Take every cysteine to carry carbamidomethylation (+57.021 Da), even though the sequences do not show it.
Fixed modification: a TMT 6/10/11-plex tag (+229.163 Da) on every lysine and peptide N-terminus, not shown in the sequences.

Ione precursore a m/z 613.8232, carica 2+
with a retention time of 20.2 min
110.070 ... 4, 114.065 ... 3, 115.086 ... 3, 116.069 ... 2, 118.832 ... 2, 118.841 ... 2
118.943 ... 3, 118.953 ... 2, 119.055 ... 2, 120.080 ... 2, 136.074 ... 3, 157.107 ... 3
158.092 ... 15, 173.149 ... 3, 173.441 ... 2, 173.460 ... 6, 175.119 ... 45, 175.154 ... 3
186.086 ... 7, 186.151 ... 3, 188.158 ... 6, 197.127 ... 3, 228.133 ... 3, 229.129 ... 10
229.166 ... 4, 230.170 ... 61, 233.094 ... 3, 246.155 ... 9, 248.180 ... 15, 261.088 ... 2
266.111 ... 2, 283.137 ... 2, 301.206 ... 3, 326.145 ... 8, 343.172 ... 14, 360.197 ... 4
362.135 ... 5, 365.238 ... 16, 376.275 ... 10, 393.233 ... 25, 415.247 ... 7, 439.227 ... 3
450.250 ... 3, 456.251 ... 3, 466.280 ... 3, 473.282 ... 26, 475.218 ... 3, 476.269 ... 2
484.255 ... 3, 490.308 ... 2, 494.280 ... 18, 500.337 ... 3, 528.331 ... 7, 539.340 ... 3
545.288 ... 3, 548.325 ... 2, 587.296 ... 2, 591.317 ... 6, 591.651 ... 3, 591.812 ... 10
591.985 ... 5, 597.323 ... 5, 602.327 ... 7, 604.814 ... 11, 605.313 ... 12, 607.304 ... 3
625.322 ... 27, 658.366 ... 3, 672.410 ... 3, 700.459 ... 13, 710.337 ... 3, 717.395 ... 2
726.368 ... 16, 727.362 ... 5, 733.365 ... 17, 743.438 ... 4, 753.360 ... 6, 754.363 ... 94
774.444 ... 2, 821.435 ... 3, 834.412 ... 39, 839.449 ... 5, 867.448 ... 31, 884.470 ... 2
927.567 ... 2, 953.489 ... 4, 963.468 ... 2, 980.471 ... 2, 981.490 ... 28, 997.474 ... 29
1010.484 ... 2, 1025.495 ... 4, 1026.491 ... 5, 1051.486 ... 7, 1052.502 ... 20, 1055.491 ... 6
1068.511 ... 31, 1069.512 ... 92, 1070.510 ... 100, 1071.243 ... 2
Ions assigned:
175.119: y_1+
246.155: y_2+
360.197: y_3+
473.282: y_4+
602.327: y_5+
733.365: y_6+
834.412: y_7+
393.233: b_1+
494.280: b_2+
625.322: b_3+
754.363: b_4+
867.448: b_5+
981.490: b_6+
157.107: y_1-H2O+
158.092: y_1-NH3+
229.129: y_2-NH3+
343.172: y_3-NH3+
456.251: y_4-NH3+
476.269: b_2-H2O+
365.238: a_1+
597.323: a_3+
726.368: a_4+
839.449: a_5+
953.489: a_6+
604.814: precursor-H2O++
605.313: precursor-NH3++
186.086: int(NA)
228.133: int(IN)
233.094: int(TM)
261.088: int(ME)
362.135: int(TME)
475.218: int(TMEI)
136.074: imm(Y)
230.170: whole tag
Possible peptides:
#1 YTMEINAR - 99%
Molecular formula: C50[13C]4H88N13[15N]O16S
Theoretical neutral mass: 1225.6328 Da
Intensity explained: 53%
Neutral mass: 1225.632 Da
Residues the ladder does not order: none

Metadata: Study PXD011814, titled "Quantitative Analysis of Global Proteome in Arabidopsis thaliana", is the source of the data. Organism of origin: Arabidopsis thaliana. Protease used: trypsin. Spectra from Q Exactive, fragmentation method HCD.